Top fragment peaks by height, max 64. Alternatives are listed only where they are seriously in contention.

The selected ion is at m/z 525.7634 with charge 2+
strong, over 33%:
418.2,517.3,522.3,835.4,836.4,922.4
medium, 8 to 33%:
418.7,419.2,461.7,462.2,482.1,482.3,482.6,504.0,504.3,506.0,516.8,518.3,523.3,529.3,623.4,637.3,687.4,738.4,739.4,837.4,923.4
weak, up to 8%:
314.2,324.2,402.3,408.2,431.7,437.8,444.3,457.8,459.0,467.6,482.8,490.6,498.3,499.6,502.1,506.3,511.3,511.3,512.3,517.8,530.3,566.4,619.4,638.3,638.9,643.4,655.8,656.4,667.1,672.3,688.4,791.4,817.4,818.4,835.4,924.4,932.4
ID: KSPTDPSRY
Certainty: 0.99
Explained intensity: 57%
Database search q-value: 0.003
Source protein: Gamma-enolase (ENO2, P09104)
Protein's organism: Homo sapiens
Neutral mass: 1049.512 Da
Stretches of unproven order: P6-Y9
Peak identities:
  522.3 y4
  637.3 y5
  738.4 y6
  835.4 y7
  418.2 y7++
  922.4 y8
  461.7 y8++
  529.3 b5
  408.2 y3-NH3
  504.3 y4-H2O
  619.4 y5-H2O
  817.4 y7-H2O
  511.3 b5-H2O
  512.3 b5-NH3
  516.8 prec-H2O++
  523.3 y4 isotope
  530.3 b5 isotope
  638.3 y5 isotope
  739.4 y6 isotope
  923.4 y8 isotope

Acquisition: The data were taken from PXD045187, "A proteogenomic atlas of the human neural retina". Sample source (organism): Homo sapiens. The sample: material: neural retina; clinical group: healthy (no visual impairment). The protease here was chymotrypsin. Instrument for these spectra: timsTOF Pro 2. Low-resolution MS/MS; allow 0.5 m/z on fragment masses.